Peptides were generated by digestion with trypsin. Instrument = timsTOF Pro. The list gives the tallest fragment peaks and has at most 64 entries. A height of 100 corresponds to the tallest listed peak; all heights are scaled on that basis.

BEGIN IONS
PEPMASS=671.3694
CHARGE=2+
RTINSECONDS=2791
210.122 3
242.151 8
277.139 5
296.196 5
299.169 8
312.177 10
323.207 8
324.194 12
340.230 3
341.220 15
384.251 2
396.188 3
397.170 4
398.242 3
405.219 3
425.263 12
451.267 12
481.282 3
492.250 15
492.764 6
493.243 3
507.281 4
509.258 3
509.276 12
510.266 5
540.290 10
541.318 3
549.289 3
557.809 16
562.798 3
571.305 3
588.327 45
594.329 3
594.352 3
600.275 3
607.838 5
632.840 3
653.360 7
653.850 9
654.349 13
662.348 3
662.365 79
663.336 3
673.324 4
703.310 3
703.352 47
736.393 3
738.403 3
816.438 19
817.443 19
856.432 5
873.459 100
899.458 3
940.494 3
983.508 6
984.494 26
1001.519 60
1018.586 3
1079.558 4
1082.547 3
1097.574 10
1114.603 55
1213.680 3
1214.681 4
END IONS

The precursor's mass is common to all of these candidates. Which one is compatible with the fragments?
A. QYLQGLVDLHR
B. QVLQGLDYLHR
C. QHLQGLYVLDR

B, QVLQGLDYLHR. How many b and y ions does each candidate match? 5 for A, 11 for B and 1 for C.

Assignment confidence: confident
What each peak is: 210.122 b2-H2O, 242.151 internal LQ, 312.177 y2, 323.207 b3-H2O, 324.194 b3-NH3, 341.220 b3, 398.242 internal VLQG, 425.263 y3, 451.267 b4-H2O, 509.276 b5-NH3, 549.289 y9-NH3++, 557.809 y9++, 571.305 y4-NH3, 588.327 y4, 662.365 precursor-H2O++, 703.352 y5, 736.393 b7-H2O, 816.438 y6, 817.443 y6 13C, 856.432 y7-NH3, 873.459 y7, 899.458 b8-H2O, 983.508 y8-H2O, 984.494 y8-NH3, 1001.519 y8, 1097.574 y9-NH3, 1114.603 y9, 1213.680 y10, 1214.681 y10 13C